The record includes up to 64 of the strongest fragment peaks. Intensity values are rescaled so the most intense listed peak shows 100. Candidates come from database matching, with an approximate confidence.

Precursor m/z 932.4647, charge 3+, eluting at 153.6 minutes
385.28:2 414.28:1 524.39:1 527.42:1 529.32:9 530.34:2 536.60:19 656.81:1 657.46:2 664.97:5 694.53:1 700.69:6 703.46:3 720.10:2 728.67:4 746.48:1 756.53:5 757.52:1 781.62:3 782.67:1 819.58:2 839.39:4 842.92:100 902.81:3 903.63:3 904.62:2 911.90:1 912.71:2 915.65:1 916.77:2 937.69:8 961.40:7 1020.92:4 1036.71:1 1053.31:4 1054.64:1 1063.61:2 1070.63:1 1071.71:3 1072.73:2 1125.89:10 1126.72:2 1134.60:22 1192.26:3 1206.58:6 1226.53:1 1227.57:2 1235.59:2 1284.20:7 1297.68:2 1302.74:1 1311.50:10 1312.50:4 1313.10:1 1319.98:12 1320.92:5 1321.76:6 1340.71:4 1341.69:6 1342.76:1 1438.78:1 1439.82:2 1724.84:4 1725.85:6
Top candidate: (tmt)-PSDQVFC(cam)YNPATDSWSAVRPLR
Chance of being right: 99%
Chemical formula: C121[13C]4H188N33[15N]O37S; Theoretical neutral mass: 2794.3700 Da; Precursor mass error: +0.8 ppm; Bonds covered: 9 of 21; Organism: Homo sapiens; Neutral mass: 2794.372 Da; Stretches of unproven order: P1-D3, Y8-N9, P10-D13, S14-R19, P20-L21
Peaks accounted for:
mz,ion
385.28,y3
529.32,b3
530.34,b3 isotope
536.60,y9++
657.46,b4
728.67,y13++
756.53,b5
757.52,b5 isotope
781.62,y7-NH3
782.67,y7-NH3 isotope
903.63,b6
904.62,b6 isotope
1020.92,y17++
1063.61,b7
1071.71,y9
1072.73,y9 isotope
1125.89,y19-NH3++
1311.50,b21++
1340.71,b9
1341.69,y12-NH3
1342.76,y12-NH3 isotope
1724.84,b13

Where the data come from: Sample source (organism): Homo sapiens. Sample conditions: run type: fraction series; strain: Jurkat; material: cells; health: T-cell acute lymphoblastic leukemia cell line; time: 4 hours; tmt channels: vehicle (DMSO) x3, ALV1 1 µM, ALV2 1 µM; fraction: 21. The protease here was trypsin. Fragment spectra were generated by CID and measured on Orbitrap Fusion Lumos. Expect fragment mass errors of up to 0.5 m/z.